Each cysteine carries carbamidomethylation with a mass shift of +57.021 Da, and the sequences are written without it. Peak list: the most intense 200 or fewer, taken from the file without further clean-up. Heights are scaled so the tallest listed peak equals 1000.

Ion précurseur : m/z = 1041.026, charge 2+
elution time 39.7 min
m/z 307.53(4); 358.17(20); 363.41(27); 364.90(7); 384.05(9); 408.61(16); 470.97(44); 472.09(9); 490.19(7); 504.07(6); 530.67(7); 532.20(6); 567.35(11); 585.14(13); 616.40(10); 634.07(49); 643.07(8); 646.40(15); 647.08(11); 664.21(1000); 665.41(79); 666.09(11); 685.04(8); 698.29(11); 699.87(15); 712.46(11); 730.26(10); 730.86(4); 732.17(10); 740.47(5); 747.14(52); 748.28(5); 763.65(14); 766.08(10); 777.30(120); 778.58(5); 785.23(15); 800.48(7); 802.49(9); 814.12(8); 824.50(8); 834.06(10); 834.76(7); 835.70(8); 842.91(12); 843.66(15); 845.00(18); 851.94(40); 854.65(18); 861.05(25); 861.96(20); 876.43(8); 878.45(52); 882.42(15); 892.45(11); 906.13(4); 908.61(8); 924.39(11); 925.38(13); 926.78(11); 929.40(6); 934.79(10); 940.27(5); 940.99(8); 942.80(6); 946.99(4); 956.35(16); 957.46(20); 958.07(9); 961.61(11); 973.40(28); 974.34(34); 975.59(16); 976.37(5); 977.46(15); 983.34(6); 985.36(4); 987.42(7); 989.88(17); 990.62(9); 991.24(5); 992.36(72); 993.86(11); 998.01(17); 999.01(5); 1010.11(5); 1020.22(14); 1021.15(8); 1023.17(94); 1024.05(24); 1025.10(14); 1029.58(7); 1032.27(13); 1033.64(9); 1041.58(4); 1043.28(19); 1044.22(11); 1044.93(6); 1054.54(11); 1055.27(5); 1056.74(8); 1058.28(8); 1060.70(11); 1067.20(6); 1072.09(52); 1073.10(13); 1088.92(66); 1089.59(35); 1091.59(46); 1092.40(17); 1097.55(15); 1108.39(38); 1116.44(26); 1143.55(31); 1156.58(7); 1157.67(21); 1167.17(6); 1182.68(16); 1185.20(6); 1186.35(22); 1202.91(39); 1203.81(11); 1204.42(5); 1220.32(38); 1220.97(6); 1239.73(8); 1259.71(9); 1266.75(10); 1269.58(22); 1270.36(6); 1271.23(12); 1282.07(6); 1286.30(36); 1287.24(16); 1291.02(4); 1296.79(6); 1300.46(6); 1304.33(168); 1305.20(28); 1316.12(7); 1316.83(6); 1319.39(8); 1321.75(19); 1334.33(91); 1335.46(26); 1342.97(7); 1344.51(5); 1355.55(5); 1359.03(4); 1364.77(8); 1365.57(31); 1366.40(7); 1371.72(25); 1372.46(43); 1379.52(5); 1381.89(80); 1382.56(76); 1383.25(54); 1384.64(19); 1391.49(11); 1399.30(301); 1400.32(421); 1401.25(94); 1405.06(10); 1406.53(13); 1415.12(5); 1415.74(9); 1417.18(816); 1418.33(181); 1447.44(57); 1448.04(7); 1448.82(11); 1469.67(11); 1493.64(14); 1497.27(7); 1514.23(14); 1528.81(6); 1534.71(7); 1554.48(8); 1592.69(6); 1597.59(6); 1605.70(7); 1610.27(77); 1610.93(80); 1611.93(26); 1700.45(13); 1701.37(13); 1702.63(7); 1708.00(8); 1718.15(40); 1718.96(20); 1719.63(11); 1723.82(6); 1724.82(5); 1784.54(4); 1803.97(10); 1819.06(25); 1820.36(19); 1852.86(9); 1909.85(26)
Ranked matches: {"NNEIYINEVNTLPGFTSR": "99%"}
Modified residues: none | Cleavages seen: 9 of 17 | Observed mass: 2080.037 Da
Annotated peaks: 664.21 [y6], 1304.33 [b11], 777.30 [y7], 1334.33 [y12], 992.36 [y9], 1447.44 [y13], 747.14 [b6], 878.45 [y8], 634.07 [b5], 1091.59 [y10], 470.97 [b4], 1220.32 [y11], 1286.30 [b11-H2O], 1089.59 [b9], 974.34 [y9-H2O], 1305.20 [b11 13C], 973.40 [b8-NH3], 1335.46 [y12 13C], 1186.35 [b10-NH3], 1092.40 [y10 13C], 1287.24 [b11-H2O 13C], 472.09 [b4 13C], 748.28 [b6 13C]

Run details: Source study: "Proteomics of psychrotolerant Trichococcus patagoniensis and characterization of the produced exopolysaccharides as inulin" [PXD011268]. The sample originates from Trichococcus patagoniensis. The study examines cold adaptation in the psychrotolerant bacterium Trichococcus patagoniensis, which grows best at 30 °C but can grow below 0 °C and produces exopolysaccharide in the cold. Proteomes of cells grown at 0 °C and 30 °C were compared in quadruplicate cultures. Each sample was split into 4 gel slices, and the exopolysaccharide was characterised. Sample conditions: strain: DSM 18806T; material: cells; treatment: growth at 30 °C; extract: French press lysate, in-gel tryptic digest; fraction: gel slice b. Cleavage enzyme: trypsin. Acquisition details: instrument LTQ Orbitrap, fragmentation CID. Fragments were measured at unit resolution, so match them within 0.5 m/z.